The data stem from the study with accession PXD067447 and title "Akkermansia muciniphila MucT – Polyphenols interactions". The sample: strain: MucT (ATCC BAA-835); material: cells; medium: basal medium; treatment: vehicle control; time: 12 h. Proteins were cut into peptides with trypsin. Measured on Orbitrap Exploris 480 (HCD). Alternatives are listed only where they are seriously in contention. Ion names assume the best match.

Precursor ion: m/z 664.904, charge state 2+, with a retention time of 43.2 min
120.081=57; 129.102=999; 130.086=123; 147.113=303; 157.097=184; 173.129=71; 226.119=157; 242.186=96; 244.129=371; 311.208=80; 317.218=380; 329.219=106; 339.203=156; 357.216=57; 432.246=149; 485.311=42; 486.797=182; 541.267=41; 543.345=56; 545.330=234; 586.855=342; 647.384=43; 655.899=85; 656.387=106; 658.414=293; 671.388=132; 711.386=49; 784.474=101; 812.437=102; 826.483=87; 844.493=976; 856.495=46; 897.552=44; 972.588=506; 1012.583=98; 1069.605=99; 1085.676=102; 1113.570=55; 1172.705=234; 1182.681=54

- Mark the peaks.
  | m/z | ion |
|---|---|
| 147.113 | y1 +K |
| 317.218 | y3 +GL |
| 432.246 | y4 +D |
| 545.330 | y5 +L |
| 658.414 | y6 +I |
| 844.493 | y7 +W |
| 972.588 | y8 +K |
| 486.797 | y8²⁺ |
| 1085.676 | y9 +L |
| 543.345 | y9²⁺ |
| 1172.705 | y10 +S |
| 586.855 | y10²⁺ |
| 157.097 | b2 +GV |
| 244.129 | b3 +S |
| 357.216 | b4 +L |
| 485.311 | b5 +K |
| 671.388 | b6 +W |
| 784.474 | b7 +I |
| 897.552 | b8 +L |
| 1012.583 | b9 +D |
| 1069.605 | b10 +G |
| 1182.681 | b11 +L |
| 130.086 | y1-NH3 |
| 242.186 | y2-H2O |
| 826.483 | y7-H2O |
| 226.119 | b3-H2O |
| 339.203 | b4-H2O |
| 129.102 | a2 |
| 329.219 | a4 |
| 655.899 | parent-H2O²⁺ |
| 656.387 | parent-NH3²⁺ |

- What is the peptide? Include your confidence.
    GVSLKWILDGLK, probability 99%

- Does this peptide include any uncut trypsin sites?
  The missed-cleavage count is 1, with no cut after K5.

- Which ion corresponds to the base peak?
  You are looking at a2 at m/z 129.102, which corresponds to the first 2 residues (GV), charge 1+, minus CO.

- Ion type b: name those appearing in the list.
  b2, b3, b4, b5, b6, b7, b8, b9, b10 and b11.

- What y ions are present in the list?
  y1, y3, y4, y5, y6, y7, y8, y9 and y10.